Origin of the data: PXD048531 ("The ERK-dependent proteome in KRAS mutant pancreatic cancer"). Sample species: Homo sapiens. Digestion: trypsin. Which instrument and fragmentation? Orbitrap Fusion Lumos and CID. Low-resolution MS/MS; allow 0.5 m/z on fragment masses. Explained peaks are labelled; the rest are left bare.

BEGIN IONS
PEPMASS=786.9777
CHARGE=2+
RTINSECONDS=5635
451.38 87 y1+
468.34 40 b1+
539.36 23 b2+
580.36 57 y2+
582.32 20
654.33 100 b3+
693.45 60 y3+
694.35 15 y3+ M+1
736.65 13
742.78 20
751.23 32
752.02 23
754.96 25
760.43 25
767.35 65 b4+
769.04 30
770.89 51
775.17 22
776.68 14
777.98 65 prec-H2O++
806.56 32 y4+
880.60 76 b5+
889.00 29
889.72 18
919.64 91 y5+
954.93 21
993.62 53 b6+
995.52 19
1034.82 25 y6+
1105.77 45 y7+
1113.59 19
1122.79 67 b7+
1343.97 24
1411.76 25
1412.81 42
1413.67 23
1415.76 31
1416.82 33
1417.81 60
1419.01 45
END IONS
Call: [TMTpro]-YADLLLEK[TMTpro] (near certain, 99%)
Formula: C61[13C]14H123N11[15N]4O20 | Calculated monoisotopic mass: 1571.9420 Da | Precursor error: -0.7 ppm | Bonds covered: 7 of 7 | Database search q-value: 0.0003 | Protein: Cell division cycle 5-like protein (CDC5L, Q99459) | Taxon: Homo sapiens